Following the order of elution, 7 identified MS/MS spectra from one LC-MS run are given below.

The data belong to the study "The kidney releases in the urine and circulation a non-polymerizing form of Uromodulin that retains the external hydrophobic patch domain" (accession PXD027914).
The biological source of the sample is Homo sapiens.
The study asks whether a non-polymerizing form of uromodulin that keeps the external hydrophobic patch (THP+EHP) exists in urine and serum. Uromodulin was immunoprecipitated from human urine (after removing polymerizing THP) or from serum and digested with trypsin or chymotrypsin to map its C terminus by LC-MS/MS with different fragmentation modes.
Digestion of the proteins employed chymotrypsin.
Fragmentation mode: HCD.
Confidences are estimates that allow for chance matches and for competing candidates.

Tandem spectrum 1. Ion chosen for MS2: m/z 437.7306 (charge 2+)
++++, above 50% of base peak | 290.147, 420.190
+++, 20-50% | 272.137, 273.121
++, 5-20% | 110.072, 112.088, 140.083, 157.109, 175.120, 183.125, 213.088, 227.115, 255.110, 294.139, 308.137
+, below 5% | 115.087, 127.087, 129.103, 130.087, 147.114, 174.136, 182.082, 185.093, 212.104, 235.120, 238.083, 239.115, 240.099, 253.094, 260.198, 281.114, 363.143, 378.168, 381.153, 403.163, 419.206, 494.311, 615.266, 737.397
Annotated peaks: y1 = 147.11; y2 = 260.20; y4 = 494.31; y6 = 737.40; b2 = 253.09; b3 = 381.15; b5 = 615.27; b5^2 = 308.14; y1-18 = 129.10; y1-17 = 130.09; b3-18 = 363.14; immonium H = 110.07
Best candidate: HDQPHLK
Match probability: 0.85

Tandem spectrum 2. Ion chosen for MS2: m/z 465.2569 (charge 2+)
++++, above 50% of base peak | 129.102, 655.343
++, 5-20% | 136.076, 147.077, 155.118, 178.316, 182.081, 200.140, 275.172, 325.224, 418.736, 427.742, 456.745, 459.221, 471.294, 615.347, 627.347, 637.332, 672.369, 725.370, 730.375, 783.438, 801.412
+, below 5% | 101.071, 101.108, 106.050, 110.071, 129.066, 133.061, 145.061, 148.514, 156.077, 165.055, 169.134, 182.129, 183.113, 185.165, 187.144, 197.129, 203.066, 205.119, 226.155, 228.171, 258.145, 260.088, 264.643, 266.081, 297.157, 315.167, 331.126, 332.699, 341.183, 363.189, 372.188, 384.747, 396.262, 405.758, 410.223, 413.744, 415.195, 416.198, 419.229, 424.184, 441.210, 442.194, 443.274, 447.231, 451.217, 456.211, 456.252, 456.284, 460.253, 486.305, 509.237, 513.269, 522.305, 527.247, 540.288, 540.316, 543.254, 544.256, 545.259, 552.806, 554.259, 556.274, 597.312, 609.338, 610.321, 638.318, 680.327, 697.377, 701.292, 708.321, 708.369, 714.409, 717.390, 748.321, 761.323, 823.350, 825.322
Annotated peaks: y2 = 147.08; y3 = 275.17; y5 = 471.29; y7 = 615.35; y8 = 730.38; y9 = 801.41; b2 = 200.14; b3 = 315.17; b4 = 372.19; b5 = 459.22; b6 = 556.27; b7 = 655.34; b8 = 783.44; b9^2 = 427.74; y2-18 = 129.07; y3-17 = 258.15; y6-18 = 540.32; b2-18 = 182.13; b2-17 = 183.11; b3-18 = 297.16; b5-18 = 441.21; b5-17 = 442.19; b7-18 = 637.33; b7-17 = 638.32; b9-18^2 = 418.74; b9-17^2 = 419.23; a1 = 101.11; a7 = 627.35; parent-18^2 = 456.25; parent-17^2 = 456.75; int. GS = 145.06; int. PV-28 = 169.13; int. PV = 197.13; int. VK = 228.17; int. DGS = 260.09; int. PVK = 325.22; int. ADGS = 331.13; int. GSPV = 341.18; int. PVKA = 396.26
Best candidate: KADGSPVKAG
Match probability: 0.99

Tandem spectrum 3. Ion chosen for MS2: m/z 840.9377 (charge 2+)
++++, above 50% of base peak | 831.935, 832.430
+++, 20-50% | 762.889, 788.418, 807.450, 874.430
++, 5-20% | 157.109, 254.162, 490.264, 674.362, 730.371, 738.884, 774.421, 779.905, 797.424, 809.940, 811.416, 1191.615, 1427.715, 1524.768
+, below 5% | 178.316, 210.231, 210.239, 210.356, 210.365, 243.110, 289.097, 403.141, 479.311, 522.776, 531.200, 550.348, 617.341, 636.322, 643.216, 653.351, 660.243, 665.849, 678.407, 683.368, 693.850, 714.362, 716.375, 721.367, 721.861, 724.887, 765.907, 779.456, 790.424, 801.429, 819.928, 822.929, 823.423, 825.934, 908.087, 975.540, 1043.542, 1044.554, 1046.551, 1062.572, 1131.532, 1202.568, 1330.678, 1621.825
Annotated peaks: y4 = 490.26; y8 = 874.43; y11 = 1131.53; y12 = 1202.57; y14 = 1427.72; y14^2 = 714.36; y15 = 1524.77; y15^2 = 762.89; b2 = 254.16; b4 = 479.31; b5 = 550.35; b7 = 678.41; b8 = 807.45; b10 = 975.54; b11 = 1062.57; b12 = 1191.62; b13^2 = 674.36; b14^2 = 738.88; b15^2 = 788.42; b8-17 = 790.42; b11-18 = 1044.55; b13-17^2 = 665.85; b14-17^2 = 730.37; b15-17^2 = 779.91; a8 = 779.46; parent-18^2 = 831.94; parent-17^2 = 832.43
Best candidate: RPPKAGAEPASEREVS
Match probability: 0.99

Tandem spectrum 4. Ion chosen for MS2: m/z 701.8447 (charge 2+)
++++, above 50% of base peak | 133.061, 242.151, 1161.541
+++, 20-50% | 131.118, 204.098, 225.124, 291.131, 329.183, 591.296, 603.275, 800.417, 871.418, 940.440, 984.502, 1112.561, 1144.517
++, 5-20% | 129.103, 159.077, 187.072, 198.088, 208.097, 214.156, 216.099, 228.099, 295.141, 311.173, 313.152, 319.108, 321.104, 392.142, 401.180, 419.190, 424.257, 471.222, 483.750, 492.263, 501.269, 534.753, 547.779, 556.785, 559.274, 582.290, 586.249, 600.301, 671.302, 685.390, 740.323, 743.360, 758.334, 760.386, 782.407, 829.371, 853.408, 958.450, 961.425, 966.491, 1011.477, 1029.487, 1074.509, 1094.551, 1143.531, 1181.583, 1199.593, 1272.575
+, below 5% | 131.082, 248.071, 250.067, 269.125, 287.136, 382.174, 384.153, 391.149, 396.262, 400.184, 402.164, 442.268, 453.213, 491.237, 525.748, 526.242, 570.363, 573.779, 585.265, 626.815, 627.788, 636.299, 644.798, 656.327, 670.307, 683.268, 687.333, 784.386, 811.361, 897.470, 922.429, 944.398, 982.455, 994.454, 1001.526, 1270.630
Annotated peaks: y1 = 133.06; y2 = 204.10; y3 = 291.13; y4 = 419.19; y6 = 603.28; y9 = 961.43; y10 = 1074.51; y11 = 1161.54; b2 = 242.15; b3 = 329.18; b4 = 442.27; b5 = 570.36; b6 = 685.39; b7 = 800.42; b8 = 897.47; b9 = 984.50; b10 = 1112.56; b10^2 = 556.79; b11 = 1199.59; b11^2 = 600.30; b12 = 1270.63; y2-17 = 187.07; y4-18 = 401.18; y4-17 = 402.16; y6-18 = 585.27; y6-17 = 586.25; y9-17 = 944.40; y11-18 = 1143.53; y11-17 = 1144.52; y12-17 = 1272.58; y12-18^2 = 636.30; b2-17 = 225.12; b3-18 = 311.17; b4-18 = 424.26; b7-18 = 782.41; b9-18 = 966.49; b9-18^2 = 483.75; b10-18 = 1094.55; b10-18^2 = 547.78; b11-18 = 1181.58; b11-18^2 = 591.30; b12-18^2 = 626.82; a2 = 214.16; int. SA-28 = 131.08; int. SA = 159.08; int. QS-18 = 198.09; int. QS = 216.10; int. QSA-18 = 269.13; int. QSA = 287.14; int. PSQ-18 = 295.14; int. PSQ = 313.15; int. PSQS = 400.18; int. PSQSA = 471.22
Best candidate: IQSLKDDPSQSAN
Match probability: 0.99

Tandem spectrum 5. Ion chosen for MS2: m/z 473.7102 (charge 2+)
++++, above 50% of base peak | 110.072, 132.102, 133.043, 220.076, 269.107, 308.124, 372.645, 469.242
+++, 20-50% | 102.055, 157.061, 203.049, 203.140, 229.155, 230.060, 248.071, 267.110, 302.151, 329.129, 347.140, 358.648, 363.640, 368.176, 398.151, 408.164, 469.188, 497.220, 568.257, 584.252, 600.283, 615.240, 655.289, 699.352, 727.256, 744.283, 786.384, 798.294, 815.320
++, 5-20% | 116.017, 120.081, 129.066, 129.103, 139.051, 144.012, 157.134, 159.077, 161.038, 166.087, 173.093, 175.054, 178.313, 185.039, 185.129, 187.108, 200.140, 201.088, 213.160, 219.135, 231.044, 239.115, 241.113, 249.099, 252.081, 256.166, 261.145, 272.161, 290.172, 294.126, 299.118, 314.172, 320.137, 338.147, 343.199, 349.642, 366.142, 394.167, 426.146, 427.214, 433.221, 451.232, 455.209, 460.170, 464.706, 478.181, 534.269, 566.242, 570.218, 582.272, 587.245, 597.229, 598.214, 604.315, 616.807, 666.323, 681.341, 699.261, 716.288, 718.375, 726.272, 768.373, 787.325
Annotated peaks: y1 = 132.10; y2 = 203.14; y4 = 469.24; y5 = 600.28; y6 = 699.35; y7 = 786.38; b2 = 248.07; b3 = 347.14; b4 = 478.18; b5 = 615.24; b5^2 = 308.12; b6 = 744.28; b6^2 = 372.65; b7 = 815.32; b7^2 = 408.16; y2-18 = 185.13; y3-18 = 314.17; y4-18 = 451.23; y5-18 = 582.27; y6-18 = 681.34; y7-18 = 768.37; b2-18 = 230.06; b3-18 = 329.13; b4-18 = 460.17; b5-18 = 597.23; b5-18^2 = 299.12; b6-18 = 726.27; b6-18^2 = 363.64; a1 = 133.04; a2 = 220.08; a5 = 587.25; a6 = 716.29; a7 = 787.33; parent-18^2 = 464.71; int. EA-28 = 173.09; int. SV = 187.11; int. EA = 201.09; int. HE-28 = 239.12; int. MH-28 = 241.11; int. HE-18 = 249.10; int. HE = 267.11; int. MH = 269.11; int. HEA-18 = 320.14; int. HEA = 338.15; int. VMH = 368.18; int. MHE = 398.15; int. SVMH = 455.21; int. MHEA = 469.19; int. VMHE = 497.22; immonium E = 102.06; immonium H = 110.07
Best candidate: C[Carbamidomethyl]SVMHEAL
Match probability: 0.99

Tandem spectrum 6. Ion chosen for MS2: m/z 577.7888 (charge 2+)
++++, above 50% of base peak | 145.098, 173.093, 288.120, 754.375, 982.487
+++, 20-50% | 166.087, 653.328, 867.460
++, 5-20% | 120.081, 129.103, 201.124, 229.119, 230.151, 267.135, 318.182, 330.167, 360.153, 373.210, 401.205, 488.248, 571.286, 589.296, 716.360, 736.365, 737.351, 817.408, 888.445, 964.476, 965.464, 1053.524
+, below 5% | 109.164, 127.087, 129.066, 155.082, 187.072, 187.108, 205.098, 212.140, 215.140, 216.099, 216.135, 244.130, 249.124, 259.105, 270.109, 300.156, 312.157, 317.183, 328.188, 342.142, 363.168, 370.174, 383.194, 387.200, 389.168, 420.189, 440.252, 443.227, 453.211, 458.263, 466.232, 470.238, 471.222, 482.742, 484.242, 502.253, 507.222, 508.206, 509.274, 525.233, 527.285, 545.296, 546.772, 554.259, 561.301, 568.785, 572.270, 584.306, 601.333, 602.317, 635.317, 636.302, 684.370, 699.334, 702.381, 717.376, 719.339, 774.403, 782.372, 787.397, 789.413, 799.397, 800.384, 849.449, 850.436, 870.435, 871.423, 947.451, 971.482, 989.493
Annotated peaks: y1 = 166.09; y2 = 267.14; y5 = 525.23; y6 = 653.33; y7 = 754.38; y8 = 867.46; y9 = 982.49; y10 = 1053.52; b2 = 173.09; b3 = 288.12; b4 = 401.21; b5 = 502.25; b7 = 717.38; b8 = 774.40; b9 = 888.45; b10 = 989.49; y2-18 = 249.12; y3-18 = 363.17; y4-18 = 420.19; y5-18 = 507.22; y5-17 = 508.21; y6-18 = 635.32; y6-17 = 636.30; y7-18 = 736.37; y7-17 = 737.35; y8-18 = 849.45; y8-17 = 850.44; y9-18 = 964.48; y9-17 = 965.46; y9-18^2 = 482.74; b2-18 = 155.08; b3-18 = 270.11; b4-18 = 383.19; b5-18 = 484.24; b9-18 = 870.44; b9-17 = 871.42; b10-18 = 971.48; a2 = 145.10; a4 = 373.21; parent-18^2 = 568.79; int. AN[Deamidated] = 187.07; int. N[Deamidated]I-28 = 201.12; int. TK-18 = 212.14; int. IT = 215.14; int. NT = 216.10; int. KS = 216.14; int. N[Deamidated]I = 229.12; int. TK = 230.15; int. SGN = 259.11; int. AN[Deamidated]I = 300.16; int. N[Deamidated]IT-18 = 312.16; int. TKS = 317.18; int. N[Deamidated]IT = 330.17; int. SGNT = 360.15; int. KSGN = 387.20; int. N[Deamidated]ITK = 458.26; immonium F = 120.08
Best candidate: TAN[Deamidated]ITKSGNTF
Match probability: 0.99

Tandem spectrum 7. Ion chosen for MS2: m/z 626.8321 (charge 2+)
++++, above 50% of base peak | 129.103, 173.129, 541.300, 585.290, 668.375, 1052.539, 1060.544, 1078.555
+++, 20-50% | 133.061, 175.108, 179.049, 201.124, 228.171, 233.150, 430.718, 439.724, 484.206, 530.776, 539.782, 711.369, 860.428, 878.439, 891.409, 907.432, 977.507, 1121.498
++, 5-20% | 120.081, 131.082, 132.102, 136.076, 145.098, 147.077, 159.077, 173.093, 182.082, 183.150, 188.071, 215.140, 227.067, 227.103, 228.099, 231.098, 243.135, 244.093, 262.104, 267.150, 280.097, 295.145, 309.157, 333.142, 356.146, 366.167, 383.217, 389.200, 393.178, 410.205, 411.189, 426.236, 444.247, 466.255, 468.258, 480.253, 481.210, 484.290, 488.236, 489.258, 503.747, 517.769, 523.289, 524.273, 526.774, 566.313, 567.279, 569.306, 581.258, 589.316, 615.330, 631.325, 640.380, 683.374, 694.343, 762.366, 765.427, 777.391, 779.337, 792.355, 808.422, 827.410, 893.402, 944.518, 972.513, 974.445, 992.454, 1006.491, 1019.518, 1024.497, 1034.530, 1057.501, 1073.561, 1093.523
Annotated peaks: y1 = 132.10; y2 = 233.15; y4 = 444.25; y5 = 541.30; y9 = 1024.50; b2 = 228.17; b6 = 711.37; b7 = 808.42; b9 = 1019.52; y2-18 = 215.14; y4-18 = 426.24; y5-18 = 523.29; y5-17 = 524.27; y9-18 = 1006.49; b6-17 = 694.34; a6 = 683.37
Best candidate: KVPEEQPPNTL picked at isotope +1
Match probability: 0.90
Probably co-isolated: TVPRDVPPDTVG [z=2] - y2 = 175.11; b2 = 201.12; y5 = 488.24; b5 = 569.31; y6 = 585.29; b6 = 668.38; b7 = 765.43; b9 = 977.51; y10 = 1052.54; b10 = 1078.56